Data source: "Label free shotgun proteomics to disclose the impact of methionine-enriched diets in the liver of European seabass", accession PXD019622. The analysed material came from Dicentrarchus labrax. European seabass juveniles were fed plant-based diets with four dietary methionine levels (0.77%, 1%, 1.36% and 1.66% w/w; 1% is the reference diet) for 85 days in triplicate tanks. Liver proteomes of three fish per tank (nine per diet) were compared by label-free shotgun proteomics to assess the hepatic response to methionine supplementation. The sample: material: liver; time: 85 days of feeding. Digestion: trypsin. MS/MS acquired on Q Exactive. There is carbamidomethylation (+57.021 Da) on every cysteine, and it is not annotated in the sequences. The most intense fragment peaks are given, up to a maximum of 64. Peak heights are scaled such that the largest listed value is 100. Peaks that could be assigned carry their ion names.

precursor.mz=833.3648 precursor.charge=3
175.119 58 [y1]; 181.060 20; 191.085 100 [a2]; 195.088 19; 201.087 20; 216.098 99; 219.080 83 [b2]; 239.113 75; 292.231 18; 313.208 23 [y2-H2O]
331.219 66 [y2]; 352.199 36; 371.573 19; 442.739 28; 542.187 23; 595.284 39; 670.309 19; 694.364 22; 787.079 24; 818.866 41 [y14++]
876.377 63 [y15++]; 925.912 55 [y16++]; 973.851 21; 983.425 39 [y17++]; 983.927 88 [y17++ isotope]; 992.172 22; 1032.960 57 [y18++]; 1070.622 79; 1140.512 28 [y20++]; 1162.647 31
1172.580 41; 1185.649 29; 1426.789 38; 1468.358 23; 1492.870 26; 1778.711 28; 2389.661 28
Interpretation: SMSQVDVDSGIENMEVEDSDRR - 90%
PTMs: none
Calculated monoisotopic mass: 2497.0697 Da
Precursor mass error: +1.1 ppm
Bond coverage: 8 of 21
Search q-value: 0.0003
Protein: Ubiquitin conjugation factor E4 B (ube4b, A0A8C4NYZ3)
Location: 127-148
Neutral mass: 2497.073 Da